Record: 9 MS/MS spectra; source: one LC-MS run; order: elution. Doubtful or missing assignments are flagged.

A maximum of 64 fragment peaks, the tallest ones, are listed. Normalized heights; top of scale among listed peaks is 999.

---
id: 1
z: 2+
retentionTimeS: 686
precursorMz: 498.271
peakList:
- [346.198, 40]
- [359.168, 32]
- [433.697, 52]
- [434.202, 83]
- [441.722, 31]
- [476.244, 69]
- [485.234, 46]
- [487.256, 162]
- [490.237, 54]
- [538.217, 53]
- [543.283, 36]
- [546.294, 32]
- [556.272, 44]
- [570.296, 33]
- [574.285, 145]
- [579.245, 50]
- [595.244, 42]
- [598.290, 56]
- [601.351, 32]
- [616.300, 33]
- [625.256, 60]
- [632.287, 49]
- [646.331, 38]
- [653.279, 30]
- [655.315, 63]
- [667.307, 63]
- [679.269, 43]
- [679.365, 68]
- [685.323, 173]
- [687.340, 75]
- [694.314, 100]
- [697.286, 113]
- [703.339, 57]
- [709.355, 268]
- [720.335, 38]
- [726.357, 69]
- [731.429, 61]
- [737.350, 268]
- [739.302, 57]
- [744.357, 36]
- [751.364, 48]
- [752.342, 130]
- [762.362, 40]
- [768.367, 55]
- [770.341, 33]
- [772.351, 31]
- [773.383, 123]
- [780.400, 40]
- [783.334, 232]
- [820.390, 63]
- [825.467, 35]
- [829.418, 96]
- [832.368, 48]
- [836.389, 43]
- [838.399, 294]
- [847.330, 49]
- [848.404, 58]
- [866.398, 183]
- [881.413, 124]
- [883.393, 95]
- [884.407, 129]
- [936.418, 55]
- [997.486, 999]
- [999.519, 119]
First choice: no reliable match

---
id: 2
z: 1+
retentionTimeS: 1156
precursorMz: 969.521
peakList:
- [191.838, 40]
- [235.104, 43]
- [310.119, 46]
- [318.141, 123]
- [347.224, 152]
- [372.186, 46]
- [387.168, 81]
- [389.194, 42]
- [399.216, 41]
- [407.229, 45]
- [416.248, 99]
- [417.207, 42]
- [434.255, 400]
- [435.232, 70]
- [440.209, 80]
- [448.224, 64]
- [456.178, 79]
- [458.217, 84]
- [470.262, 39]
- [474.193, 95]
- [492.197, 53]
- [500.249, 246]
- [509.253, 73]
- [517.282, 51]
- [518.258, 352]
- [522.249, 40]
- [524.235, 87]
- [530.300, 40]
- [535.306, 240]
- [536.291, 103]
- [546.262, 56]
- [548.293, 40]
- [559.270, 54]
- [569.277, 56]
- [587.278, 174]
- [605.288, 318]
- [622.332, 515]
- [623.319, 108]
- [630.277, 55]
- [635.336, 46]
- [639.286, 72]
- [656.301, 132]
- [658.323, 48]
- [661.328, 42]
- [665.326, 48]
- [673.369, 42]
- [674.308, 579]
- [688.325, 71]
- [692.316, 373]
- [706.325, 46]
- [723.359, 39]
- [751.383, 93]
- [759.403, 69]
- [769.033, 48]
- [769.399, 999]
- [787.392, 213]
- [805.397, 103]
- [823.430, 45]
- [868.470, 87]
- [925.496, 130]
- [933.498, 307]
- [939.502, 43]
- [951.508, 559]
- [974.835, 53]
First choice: FSTVTSTVK (95%)
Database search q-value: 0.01
Fragment annotation:
mz,ion
951.51,precursor-H2O
434.26,y4
518.26,b5-H2O
605.29,b6-H2O
535.31,y5
347.22,y3
623.32,b6
536.29,b5
805.40,b8-H2O
416.25,y4-H2O
435.23,b4
517.28,y5-H2O
706.33,b7-H2O
823.43,b8
407.23,a4
235.10,b2
417.21,b4-H2O

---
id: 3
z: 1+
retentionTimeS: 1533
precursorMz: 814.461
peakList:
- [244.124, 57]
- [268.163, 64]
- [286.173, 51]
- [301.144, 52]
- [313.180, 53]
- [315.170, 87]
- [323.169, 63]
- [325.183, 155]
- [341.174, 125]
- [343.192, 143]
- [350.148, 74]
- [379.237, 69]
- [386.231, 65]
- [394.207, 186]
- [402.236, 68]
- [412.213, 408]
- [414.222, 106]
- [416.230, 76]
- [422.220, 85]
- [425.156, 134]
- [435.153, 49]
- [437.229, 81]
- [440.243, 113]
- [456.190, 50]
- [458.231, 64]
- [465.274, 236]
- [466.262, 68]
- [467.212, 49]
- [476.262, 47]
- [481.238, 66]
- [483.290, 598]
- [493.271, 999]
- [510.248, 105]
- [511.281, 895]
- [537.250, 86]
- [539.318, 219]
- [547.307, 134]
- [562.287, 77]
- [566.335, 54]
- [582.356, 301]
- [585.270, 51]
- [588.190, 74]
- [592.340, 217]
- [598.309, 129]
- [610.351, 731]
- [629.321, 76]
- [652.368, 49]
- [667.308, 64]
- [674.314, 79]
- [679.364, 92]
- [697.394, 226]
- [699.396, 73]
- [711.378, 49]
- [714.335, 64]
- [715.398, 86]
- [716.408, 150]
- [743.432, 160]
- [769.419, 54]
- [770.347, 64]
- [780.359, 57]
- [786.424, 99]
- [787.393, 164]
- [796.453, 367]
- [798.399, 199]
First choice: APVGSVVSV (95%)
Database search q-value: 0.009
Fragment annotation:
mz,ion
493.27,b6-H2O
511.28,b6
610.35,b7
483.29,a6
412.21,b5
796.45,precursor-H2O
582.36,a7
697.39,b8
539.32,int PVGSVV
592.34,b7-H2O
394.21,b5-H2O
743.43,y8
325.18,b4
343.19,int VGSV
547.31,y6
341.17,int PVGS
440.24,int PVGSV
679.36,b8-H2O
268.16,b3
244.12,int VGS
286.17,y3-H2O

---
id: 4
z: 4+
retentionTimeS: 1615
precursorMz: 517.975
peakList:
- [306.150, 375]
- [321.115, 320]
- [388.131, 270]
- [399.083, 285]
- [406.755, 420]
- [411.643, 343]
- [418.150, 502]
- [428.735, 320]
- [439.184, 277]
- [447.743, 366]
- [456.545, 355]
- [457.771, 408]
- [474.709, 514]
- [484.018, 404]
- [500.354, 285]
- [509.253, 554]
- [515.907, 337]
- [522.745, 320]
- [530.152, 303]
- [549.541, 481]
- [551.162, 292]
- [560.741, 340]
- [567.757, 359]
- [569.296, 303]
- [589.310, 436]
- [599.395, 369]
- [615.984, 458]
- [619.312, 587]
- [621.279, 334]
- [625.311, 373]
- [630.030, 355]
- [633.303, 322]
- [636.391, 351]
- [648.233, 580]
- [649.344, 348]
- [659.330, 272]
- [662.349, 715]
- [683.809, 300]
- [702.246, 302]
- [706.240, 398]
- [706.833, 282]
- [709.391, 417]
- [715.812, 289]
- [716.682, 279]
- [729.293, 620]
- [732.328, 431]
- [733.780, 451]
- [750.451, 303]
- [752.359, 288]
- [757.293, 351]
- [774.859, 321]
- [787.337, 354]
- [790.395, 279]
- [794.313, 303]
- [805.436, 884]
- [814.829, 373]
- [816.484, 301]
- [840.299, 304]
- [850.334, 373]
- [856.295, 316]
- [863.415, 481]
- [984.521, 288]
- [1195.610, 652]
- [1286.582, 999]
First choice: unassigned

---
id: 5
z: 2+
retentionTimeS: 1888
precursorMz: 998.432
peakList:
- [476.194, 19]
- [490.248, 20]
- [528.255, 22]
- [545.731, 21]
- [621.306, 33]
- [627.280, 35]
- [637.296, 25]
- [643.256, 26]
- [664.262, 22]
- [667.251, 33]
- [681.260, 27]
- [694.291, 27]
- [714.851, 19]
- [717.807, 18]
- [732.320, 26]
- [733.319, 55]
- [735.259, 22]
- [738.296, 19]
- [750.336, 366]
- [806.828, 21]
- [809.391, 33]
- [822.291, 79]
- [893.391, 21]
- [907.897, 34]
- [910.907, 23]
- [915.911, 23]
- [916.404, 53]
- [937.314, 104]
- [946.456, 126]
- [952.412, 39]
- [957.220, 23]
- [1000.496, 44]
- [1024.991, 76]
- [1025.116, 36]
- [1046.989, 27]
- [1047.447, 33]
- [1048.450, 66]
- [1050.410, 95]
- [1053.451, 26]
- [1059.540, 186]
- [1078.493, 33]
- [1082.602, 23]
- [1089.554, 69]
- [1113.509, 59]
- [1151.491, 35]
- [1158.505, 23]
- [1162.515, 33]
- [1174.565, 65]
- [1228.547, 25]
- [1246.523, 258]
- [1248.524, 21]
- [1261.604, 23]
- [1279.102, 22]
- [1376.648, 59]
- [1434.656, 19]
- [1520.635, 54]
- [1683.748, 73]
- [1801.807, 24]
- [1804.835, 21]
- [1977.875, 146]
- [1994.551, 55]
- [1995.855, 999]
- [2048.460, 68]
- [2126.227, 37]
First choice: PEDMFVCDINEKDISGPS (60%)
Fragment annotation:
mz,ion
1995.86,precursor
1059.54,y10
946.46,y9
1050.41,b9
1174.57,y11
1376.65,y13

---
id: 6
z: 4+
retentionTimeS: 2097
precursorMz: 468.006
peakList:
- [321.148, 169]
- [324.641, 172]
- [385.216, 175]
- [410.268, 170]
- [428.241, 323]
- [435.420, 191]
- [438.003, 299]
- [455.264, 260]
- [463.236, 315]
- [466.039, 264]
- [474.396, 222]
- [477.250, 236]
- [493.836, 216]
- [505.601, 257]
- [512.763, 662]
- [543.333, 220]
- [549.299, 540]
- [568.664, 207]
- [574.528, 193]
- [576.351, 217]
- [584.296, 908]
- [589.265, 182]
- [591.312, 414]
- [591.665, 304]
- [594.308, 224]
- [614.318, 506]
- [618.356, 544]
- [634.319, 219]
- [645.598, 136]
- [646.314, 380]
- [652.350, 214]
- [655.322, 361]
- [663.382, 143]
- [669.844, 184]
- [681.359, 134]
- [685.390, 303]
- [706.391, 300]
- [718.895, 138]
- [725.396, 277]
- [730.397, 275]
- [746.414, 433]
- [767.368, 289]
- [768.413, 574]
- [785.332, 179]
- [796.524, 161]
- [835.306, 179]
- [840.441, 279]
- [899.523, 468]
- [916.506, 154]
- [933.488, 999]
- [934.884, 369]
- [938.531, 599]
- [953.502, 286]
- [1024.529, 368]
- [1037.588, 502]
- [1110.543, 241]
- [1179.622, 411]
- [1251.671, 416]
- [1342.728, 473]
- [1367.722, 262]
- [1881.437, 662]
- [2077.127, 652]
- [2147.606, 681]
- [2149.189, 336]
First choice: no confident match
A peptide near this m/z would explain some peaks: YQKVVAGVANALAHKYH (4+), giving y4 584.30, b5 618.36, y5 655.32, b7 746.41, y6 768.41, y8 953.50, y9 1024.53, y12 1251.67

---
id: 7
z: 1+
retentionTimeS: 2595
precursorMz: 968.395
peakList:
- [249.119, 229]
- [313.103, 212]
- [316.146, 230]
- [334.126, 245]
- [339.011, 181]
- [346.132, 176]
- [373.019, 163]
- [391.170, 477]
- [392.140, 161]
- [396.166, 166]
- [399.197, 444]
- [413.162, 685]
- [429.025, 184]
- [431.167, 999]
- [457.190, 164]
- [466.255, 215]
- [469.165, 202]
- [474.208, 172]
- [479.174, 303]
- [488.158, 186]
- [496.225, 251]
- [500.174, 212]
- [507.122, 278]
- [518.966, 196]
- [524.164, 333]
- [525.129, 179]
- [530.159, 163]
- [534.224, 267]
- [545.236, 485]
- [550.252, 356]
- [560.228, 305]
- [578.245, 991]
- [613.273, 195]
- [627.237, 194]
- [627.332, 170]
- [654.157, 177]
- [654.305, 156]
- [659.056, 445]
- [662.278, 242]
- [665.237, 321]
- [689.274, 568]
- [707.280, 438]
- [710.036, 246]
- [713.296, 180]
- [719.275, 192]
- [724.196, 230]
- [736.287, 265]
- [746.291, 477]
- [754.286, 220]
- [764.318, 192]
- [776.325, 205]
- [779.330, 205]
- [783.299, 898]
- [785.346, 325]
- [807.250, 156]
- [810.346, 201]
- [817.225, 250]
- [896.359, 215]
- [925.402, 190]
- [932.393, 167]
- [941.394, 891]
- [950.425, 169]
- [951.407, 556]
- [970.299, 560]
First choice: DVTDFEGW (95%)
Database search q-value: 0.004
Fragment annotation:
mz,ion
431.17,b4
578.25,b5
413.16,b4-H2O
689.27,b6-H2O
951.41,precursor-NH3
746.29,b7-H2O
391.17,y3
707.28,b6
550.25,a5
560.23,b5-H2O
736.29,y6-H2O
316.15,b3
754.29,y6
764.32,b7
950.43,precursor-H2O
392.14,int DFE

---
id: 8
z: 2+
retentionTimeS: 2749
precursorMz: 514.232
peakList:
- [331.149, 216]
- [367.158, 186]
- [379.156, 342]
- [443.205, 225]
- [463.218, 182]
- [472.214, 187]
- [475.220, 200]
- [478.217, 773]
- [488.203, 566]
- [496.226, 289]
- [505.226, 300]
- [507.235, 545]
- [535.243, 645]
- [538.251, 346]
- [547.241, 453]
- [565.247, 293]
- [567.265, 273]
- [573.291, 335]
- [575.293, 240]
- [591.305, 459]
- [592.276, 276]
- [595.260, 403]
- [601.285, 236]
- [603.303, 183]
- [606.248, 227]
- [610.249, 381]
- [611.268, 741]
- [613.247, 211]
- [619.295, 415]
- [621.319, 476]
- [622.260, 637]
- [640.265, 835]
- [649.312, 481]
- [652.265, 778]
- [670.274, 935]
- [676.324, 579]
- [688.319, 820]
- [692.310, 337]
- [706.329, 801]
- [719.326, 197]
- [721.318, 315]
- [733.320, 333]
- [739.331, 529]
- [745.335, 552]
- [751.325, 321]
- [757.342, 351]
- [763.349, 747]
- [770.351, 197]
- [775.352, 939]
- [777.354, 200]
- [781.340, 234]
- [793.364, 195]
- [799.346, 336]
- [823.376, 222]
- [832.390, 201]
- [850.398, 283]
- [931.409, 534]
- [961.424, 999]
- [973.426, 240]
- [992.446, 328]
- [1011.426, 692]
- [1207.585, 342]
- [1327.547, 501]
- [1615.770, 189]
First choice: unknown

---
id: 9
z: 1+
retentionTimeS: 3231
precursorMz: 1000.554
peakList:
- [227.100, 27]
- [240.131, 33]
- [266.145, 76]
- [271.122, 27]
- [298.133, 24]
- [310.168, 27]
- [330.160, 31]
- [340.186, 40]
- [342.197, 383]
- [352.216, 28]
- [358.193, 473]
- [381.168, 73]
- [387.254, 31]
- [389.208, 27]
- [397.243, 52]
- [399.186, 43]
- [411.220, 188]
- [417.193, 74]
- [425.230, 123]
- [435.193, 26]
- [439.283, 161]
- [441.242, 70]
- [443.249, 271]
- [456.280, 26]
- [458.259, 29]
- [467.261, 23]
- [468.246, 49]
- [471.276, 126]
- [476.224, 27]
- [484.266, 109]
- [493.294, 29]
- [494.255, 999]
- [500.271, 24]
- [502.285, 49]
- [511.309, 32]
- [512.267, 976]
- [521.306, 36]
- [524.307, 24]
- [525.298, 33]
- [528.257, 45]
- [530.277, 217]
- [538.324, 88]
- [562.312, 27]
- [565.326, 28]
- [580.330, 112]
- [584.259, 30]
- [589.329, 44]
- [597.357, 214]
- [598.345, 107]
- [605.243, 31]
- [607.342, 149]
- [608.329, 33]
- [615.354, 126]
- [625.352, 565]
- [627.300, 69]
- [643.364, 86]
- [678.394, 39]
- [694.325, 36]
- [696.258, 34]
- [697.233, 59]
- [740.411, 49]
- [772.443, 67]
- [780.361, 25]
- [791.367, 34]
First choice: DIITSLPEI (95%)
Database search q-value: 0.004
Fragment annotation:
mz,ion
512.27,b5-H2O
625.35,b6-H2O
358.19,y3
342.20,b3
443.25,b4
530.28,b5
471.28,y4
425.23,b4-H2O
643.36,b6
772.44,y7
502.29,a5
740.41,b7
340.19,y3-H2O
227.10,int PE

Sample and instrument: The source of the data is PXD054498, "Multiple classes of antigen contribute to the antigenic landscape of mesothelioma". The sample comes from Homo sapiens. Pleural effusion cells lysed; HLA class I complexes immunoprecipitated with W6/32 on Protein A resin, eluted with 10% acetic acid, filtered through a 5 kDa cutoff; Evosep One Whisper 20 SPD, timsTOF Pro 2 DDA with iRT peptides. Sample details: material: pleural effusion cells; clinical group: epithelioid malignant pleural mesothelioma; extract: HLA class I peptides (W6/32 immunoprecipitation). No protease was added before measurement. MS/MS acquired on Bruker Daltonics timsTOF series.